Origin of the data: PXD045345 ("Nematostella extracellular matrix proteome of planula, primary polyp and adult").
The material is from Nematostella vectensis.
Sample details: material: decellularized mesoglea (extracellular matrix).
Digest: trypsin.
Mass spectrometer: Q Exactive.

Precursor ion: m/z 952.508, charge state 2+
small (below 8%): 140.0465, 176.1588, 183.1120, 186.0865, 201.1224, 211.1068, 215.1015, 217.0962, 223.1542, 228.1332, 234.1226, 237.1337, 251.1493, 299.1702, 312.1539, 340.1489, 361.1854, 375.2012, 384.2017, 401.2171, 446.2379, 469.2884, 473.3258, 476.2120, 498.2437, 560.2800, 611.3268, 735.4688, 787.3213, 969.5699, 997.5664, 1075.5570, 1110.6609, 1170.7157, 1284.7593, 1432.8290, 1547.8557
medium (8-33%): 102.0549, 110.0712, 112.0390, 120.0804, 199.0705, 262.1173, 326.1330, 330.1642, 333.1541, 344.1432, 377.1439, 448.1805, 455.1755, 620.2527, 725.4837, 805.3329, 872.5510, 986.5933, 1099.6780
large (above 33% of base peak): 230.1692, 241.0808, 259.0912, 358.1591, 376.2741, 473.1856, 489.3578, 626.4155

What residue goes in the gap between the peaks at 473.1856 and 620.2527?
The observed gap, 147.0671, agrees with the residue mass of phenylalanine (F), 147.0684.

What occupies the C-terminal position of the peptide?
Lysine (K)

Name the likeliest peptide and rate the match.
[Acetyl]-SEVDFNALNFVHLK[TMT6plex]
Confidence in the match: confident

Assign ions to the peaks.
| m/z | ion |
|---|---|
| 376.2741 | y(1) |
| 489.3578 | y(2) |
| 626.4155 | y(3) |
| 725.4837 | y(4) |
| 872.5510 | y(5) |
| 986.5933 | y(6) |
| 1099.6780 | y(7) |
| 1170.7157 | y(8) |
| 1284.7593 | y(9) |
| 259.0912 | b(2) |
| 358.1591 | b(3) |
| 473.1856 | b(4) |
| 620.2527 | b(5) |
| 805.3329 | b(7) |
| 969.5699 | y(6)-NH3 |
| 241.0808 | b(2)-H2O |
| 340.1489 | b(3)-H2O |
| 455.1755 | b(4)-H2O |
| 787.3213 | b(7)-H2O |
| 102.0549 | a(1) |
| 330.1642 | a(3) |
| 186.0865 | NA internal |
| 215.1015 | VD internal |
| 223.1542 | HL-CO internal |
| 228.1332 | LN internal |
| 234.1226 | FN-CO internal |
| 237.1337 | VH internal |
| 251.1493 | HL internal |
| 262.1173 | FN internal |
| 299.1702 | NAL internal |
| 326.1330 | EVD-H2O internal |
| 333.1541 | FNA internal |
| 344.1432 | EVD internal |
| 361.1854 | NFV internal |
| 375.2012 | LNF internal |
| 377.1439 | DFN internal |
| 384.2017 | FVH internal |
| 446.2379 | FNAL internal |
| 448.1805 | DFNA internal |
| 476.2120 | VDFN internal |
| 498.2437 | NFVH internal |
| 110.0712 | immonium H |
| 120.0804 | immonium F |
| 230.1692 | cleaved tag |

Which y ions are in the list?
y1, y2, y3, y4, y5, y6, y7, y8 and y9.

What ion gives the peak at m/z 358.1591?
The peak at m/z 358.1591 comes from b(3), that is, the first 3 residues (SEV), charge 1+.

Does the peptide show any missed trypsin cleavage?
There are none.